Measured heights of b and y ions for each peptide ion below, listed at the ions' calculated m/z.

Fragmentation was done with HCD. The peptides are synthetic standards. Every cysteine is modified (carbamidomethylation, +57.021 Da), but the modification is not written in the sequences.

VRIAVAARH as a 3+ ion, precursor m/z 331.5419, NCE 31
156.077 <400> = y1, 192.111 <40> = y3++, 220.653 <20> = b4++, 227.630 <140> = y4++, 256.177 <330> = b2, 312.178 <70> = y2,
369.261 <330> = b3, 383.215 <370> = y3, 419.275 <20> = b8++, 440.298 <999> = b4, 447.275 <30> = y8++, 454.252 <949> = y4,
539.366 <180> = b5, 553.320 <120> = y5, 610.404 <30> = b6, 624.358 <40> = y6

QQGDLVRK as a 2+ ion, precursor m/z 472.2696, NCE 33
147.113 <240> = y1, 257.124 <60> = b2, 258.187 <80> = y4++, 303.214 <240> = y2, 315.700 <40> = y5++, 344.211 <130> = y6++,
399.217 <739> = b7++, 402.282 <290> = y3, 408.240 <40> = y7++, 515.366 <569> = y4, 630.393 <150> = y5, 687.415 <999> = y6,
815.473 <120> = y7

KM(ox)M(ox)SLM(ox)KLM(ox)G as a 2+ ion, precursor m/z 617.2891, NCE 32
223.075 <999> = y2, 276.138 <300> = b2, 336.159 <390> = y3, 385.666 <50> = b6++, 423.173 <40> = b3, 449.713 <60> = b7++,
464.254 <310> = y4, 506.255 <420> = b8++, 579.773 <140> = b9++, 611.289 <170> = y5, 623.289 <190> = b5, 724.373 <100> = y6,
770.325 <160> = b6, 811.405 <240> = y7, 898.419 <170> = b7, 958.441 <240> = y8, 1011.504 <110> = b8, 1105.476 <110> = y9

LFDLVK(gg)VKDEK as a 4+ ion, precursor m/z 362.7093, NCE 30
147.113 <450> = y1, 260.142 <20> = y4++, 261.160 <230> = b2, 276.155 <999> = y2, 309.676 <80> = y5++, 376.187 <929> = b3,
391.182 <400> = y3, 430.745 <400> = y6++, 480.280 <390> = y7++, 489.271 <50> = b4, 519.277 <480> = y4, 529.324 <30> = b8++,
536.822 <180> = y8++, 594.335 <200> = y9++, 618.346 <659> = y5, 860.484 <370> = y6, 959.552 <150> = y7

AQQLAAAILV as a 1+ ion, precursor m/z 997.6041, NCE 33
200.103 <460> = b2, 231.170 <40> = y2, 328.162 <999> = b3, 441.246 <519> = b4, 512.283 <539> = b5, 583.320 <769> = b6,
654.357 <939> = b7, 767.441 <210> = b8, 880.525 <30> = b9

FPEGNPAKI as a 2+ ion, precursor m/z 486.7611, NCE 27
132.102 <300> = y1, 245.128 <80> = b2, 260.197 <240> = y2, 374.171 <40> = b3, 413.227 <999> = y8++, 428.287 <110> = y4,
545.235 <150> = b5, 599.351 <90> = y6, 713.325 <260> = b7, 728.394 <320> = y7, 825.446 <220> = y8, 841.420 <120> = b8

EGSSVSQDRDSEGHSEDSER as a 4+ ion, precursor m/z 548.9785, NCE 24
458.691 <20> = y8++, 506.873 <30> = y13+++, 549.559 <60> = y14+++, 566.729 <10> = y10++, 578.570 <999> = y15+++, 611.593 <190> = y16+++,
640.604 <100> = y17+++, 669.614 <60> = y18+++, 688.621 <30> = y19+++, 722.295 <10> = y6

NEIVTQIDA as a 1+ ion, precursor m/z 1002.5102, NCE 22
244.093 <90> = b2, 318.166 <50> = y3, 357.177 <350> = b3, 446.225 <100> = y4, 456.245 <390> = b4, 547.272 <340> = y5,
557.293 <150> = b5, 646.341 <190> = y6, 685.352 <500> = b6, 759.425 <60> = y7, 798.436 <999> = b7, 913.463 <240> = b8

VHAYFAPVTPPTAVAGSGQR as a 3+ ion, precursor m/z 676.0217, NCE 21
393.700 <40> = b7++, 443.235 <20> = b8++, 472.251 <20> = y10++, 493.758 <60> = b9++, 504.252 <60> = y5, 520.778 <999> = y11++,
571.302 <80> = y12++, 575.290 <50> = y6, 618.303 <20> = b5, 669.362 <20> = y14++, 674.358 <30> = y7, 676.854 <30> = b13++,
689.341 <100> = b6, 726.388 <30> = b14++, 745.395 <10> = y8, 761.906 <20> = b15++, 885.462 <60> = b8, 943.496 <60> = y10,
986.509 <190> = b9, 1040.548 <80> = y11

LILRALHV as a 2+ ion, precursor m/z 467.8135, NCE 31
118.086 <50> = y1, 227.175 <120> = b2, 255.145 <320> = y2, 354.729 <30> = y6++, 368.229 <20> = y3, 409.274 <310> = b7++,
411.271 <110> = y7++, 439.266 <20> = y4, 496.361 <60> = b4, 567.398 <180> = b5, 595.367 <70> = y5, 680.482 <999> = b6,
708.452 <450> = y6, 817.541 <140> = b7, 821.536 <330> = y7